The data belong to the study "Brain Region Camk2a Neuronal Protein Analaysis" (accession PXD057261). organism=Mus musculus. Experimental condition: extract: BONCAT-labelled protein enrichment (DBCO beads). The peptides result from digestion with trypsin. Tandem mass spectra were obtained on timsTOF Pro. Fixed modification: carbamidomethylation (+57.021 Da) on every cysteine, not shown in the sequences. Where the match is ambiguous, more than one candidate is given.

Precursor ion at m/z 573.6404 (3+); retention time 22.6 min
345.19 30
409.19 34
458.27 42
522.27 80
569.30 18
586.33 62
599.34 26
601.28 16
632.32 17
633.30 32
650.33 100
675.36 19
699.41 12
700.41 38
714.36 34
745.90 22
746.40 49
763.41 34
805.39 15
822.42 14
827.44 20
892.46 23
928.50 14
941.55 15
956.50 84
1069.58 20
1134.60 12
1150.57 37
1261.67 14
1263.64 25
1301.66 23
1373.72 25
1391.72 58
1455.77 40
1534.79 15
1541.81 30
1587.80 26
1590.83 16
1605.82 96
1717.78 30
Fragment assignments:
y_3 +SM(ox)R	409.19
y_4 +I	522.27
y_5 +Q	650.33
y_6 +L	763.41
y_7 +E	892.46
y_9 +EL	1134.60
y_11 +EK	1391.72
y_12^2+ +V	745.90
y_13 +D	1605.82
b_6	714.36
b_7 +L	827.44
b_8 +E	956.50
b_9 +L	1069.58
y_3-64	345.19
y_4-64	458.27
y_5-64	586.33
y_5-18	632.32
y_5-17	633.30
y_6-64	699.41
y_6-17	746.40
y_8-64	941.55
y_11-18	1373.72
y_13-64	1541.81
y_13-18	1587.80
a_8	928.50
Assignment: LDVEKELELQISM(ox)R
Conf.: almost certain
Modifications: oxidation on M13 | Matched intensity: 74% | Backbone bonds with an ion: 10 of 13 | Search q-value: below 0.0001 | Protein match: Protein RUFY3 (Rufy3, Q9D394) | Order not fixed by the main ion series: E4-K5, S12-R14